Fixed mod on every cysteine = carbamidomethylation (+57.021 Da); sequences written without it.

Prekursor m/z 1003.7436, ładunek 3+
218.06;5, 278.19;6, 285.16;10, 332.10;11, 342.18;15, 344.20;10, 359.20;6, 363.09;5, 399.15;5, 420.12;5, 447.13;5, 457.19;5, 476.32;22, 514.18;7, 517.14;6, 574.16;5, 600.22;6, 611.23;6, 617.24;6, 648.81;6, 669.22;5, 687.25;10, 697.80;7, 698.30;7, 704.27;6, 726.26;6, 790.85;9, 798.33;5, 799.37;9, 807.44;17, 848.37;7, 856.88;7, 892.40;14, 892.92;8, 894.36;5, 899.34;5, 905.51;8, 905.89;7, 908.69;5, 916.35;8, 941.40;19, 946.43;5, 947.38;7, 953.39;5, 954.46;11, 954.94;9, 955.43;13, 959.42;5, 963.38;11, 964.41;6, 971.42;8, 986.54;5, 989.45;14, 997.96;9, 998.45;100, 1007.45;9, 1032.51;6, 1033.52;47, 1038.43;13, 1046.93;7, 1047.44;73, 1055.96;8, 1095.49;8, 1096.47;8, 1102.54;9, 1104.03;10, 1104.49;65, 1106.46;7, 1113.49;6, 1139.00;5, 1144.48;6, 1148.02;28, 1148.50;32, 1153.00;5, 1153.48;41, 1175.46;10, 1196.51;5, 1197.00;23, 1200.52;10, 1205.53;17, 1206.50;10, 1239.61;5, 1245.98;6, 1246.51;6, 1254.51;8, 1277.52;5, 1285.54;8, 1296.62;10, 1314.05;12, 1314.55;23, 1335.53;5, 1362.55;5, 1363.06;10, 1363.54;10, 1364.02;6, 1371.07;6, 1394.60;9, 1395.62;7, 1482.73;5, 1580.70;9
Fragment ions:
mz,ion
344.20,y2
476.32,y3
1033.52,y8
1200.52,y9
1394.60,y11
697.80,y11^2
1580.70,y13
790.85,y13^2
848.37,y14^2
905.89,y15^2
941.40,y16^2
1047.44,y18^2
1153.48,y20^2
1197.00,y21^2
1254.51,y22^2
285.16,b3
342.18,b4
617.24,b6
704.27,b7
916.35,b9
1102.54,y9-98
1239.61,y10-98
1296.62,y11-98
648.81,y11-98^2
1482.73,y13-98
799.37,y14-98^2
856.88,y15-98^2
892.40,y16-98^2
998.45,y18-98^2
1038.43,y18-18^2
1055.96,y19-98^2
1104.49,y20-98^2
1144.48,y20-18^2
1148.02,y21-98^2
1205.53,y22-98^2
1245.98,y22-17^2
1285.54,y23-98^2
1314.05,y24-98^2
1371.07,y25-98^2
600.22,b6-17
687.25,b7-17
218.06,internal GC
332.10,internal NGC
363.09,internal CDS
399.15,internal DPDA
420.12,internal GCDS
447.13,internal NGCD
514.18,internal PDADD
611.23,internal PDPDAD
698.30,y11^2 13C
1314.55,y24-98^2 13C
Shortlist:
1) GLNGCDSPDPDADDSVGHS[Phospho]PESEDK[Label:2H(4)]YR[Label:13C(6)] [99%]
Elemental formula: C111[13C]6H172[2H]4N35O54PS
Calculated mass: 3008.2013 Da
Error: +2.6 ppm
Cleavages seen: 15 of 26
From protein: Myocyte-specific enhancer factor 2C (MEF2C, Q06413)
Residues: 92-118

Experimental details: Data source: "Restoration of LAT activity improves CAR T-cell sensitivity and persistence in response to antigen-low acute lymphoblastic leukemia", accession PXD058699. Sample from Homo sapiens. Digestion protease: trypsin. MS2 spectra: HCD, acquired on Q Exactive HF-X.